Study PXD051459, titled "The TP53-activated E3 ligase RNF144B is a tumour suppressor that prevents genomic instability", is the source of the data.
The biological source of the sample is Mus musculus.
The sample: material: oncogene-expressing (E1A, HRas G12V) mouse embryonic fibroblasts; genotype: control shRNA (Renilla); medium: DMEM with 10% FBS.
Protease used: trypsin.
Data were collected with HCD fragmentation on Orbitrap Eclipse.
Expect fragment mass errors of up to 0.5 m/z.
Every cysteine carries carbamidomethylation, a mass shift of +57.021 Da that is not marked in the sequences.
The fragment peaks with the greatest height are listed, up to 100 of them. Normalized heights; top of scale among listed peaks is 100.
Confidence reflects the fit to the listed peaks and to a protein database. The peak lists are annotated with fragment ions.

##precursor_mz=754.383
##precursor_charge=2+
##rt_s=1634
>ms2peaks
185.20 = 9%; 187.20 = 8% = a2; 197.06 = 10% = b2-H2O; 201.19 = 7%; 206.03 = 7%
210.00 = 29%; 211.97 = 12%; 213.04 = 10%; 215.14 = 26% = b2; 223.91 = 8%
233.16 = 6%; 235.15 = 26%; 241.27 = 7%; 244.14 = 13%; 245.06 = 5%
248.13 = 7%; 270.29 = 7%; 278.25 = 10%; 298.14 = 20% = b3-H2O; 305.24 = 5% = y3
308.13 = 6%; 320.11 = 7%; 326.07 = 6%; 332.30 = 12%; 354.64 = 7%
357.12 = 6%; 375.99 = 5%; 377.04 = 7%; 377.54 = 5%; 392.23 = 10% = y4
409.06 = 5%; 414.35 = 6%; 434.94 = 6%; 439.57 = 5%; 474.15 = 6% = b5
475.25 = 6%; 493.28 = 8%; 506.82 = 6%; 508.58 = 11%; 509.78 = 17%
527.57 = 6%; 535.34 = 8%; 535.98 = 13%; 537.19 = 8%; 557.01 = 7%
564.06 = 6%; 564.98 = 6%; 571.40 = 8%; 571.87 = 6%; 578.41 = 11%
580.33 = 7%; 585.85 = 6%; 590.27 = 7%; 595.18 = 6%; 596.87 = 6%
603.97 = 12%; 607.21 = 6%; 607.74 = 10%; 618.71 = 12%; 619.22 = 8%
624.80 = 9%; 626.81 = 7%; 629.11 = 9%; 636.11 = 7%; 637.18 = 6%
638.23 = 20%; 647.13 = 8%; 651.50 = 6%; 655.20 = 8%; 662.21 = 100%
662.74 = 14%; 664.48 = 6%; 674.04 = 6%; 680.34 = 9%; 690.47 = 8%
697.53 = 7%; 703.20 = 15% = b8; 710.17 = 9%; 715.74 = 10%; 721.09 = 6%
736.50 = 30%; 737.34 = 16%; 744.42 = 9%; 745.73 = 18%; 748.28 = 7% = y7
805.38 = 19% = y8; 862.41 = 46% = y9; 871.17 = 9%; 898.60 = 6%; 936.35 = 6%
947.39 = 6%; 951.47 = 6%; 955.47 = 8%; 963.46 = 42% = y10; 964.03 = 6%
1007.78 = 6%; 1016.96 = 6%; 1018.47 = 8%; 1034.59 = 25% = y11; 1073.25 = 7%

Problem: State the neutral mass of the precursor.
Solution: 1506.751 Da, the result of (m/z minus 1.00728) times 2.

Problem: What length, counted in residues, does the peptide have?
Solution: Length: 16 residues.

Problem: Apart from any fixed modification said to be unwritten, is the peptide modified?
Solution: No reportable modification.

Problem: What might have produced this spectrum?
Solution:
- ITTTGATGGLNESTGK (99%)